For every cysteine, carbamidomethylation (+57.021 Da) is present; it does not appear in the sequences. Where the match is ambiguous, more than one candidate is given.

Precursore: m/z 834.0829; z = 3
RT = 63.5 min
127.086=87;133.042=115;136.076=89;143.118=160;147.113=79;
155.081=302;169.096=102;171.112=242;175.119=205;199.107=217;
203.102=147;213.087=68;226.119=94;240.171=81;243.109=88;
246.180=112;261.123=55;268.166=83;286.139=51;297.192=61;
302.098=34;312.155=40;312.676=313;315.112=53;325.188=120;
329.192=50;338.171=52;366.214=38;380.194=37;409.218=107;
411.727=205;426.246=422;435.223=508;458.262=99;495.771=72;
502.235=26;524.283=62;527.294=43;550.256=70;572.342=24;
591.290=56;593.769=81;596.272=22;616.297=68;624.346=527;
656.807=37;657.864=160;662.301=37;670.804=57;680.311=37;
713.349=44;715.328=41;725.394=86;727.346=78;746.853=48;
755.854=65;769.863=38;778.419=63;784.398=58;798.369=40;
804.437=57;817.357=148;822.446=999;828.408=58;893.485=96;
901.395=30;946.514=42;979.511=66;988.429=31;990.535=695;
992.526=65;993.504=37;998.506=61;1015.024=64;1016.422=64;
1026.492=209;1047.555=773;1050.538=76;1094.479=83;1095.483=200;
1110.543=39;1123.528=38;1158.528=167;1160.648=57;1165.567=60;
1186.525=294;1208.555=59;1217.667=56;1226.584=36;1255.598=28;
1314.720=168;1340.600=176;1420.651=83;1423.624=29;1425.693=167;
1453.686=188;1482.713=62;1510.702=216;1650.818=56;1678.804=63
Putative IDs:
  GLDDAAAR(+14.02)GGQCPGLGPAPTPTPPGR [fairly high, 85%]
Modifications: methylation on R8; Error: -0.8 ppm; Bond coverage: 20 of 25; Protein match: Zinc finger BED domain-containing protein 3 (ZBED3, Q96IU2); Residues: 15-40; Taxon: Homo sapiens; Observed mass: 2499.227 Da; Order taken from the database: G1-L2, A7-R8, G9-Q11, P24-G25
Fragment matches: 127.086 is PG-CO internal, 133.042 is immonium C(cam), 143.118 is a2, 155.081 is PG internal, 169.096 is PA internal, 171.112 is b2, 175.119 is y1, 199.107 is PT internal, 226.119 is GPA internal, 243.109 is GGQ internal, 268.166 is PGL internal, 286.139 is b3, 302.098 is DDA internal, 312.676 is y6++, 315.112 is CPG internal, 325.188 is PGLG internal, 329.192 is y3, 409.218 is y4-NH3, 411.727 is y8++, 426.246 is y4, 495.771 is y10++, 524.283 is y11++, 527.294 is y5, 593.769 is b12++, 596.272 is b7-H2O, 624.346 is y6, 657.864 is y14++, 670.804 is b14++, 725.394 is y7, 727.346 is b15++, 746.853 is b16-H2O++, 755.854 is b16++, 784.398 is b8, 804.437 is y8-H2O, 822.446 is y8, 828.408 is parent-NH3+++, 893.485 is y9, 979.511 is y20++, 990.535 is y10, 998.506 is a11, 1015.024 is y21++, 1026.492 is b11, 1047.555 is y11, 1050.538 is y22++, 1158.528 is a12, 1160.648 is y12, 1165.567 is y24++, 1186.525 is b12, 1217.667 is y13, 1314.720 is y14, 1340.600 is b14, 1425.693 is a15, 1453.686 is b15, 1482.713 is a16, 1510.702 is b16, 1678.804 is b18

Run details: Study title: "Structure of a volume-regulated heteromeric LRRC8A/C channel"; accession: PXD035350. Organisms in this study: Homo sapiens and Mus musculus. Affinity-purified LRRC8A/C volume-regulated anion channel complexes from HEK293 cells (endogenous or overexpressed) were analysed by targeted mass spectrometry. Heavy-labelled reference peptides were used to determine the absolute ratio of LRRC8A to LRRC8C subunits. Cleavage enzyme: trypsin. The data come from Orbitrap Exploris 480.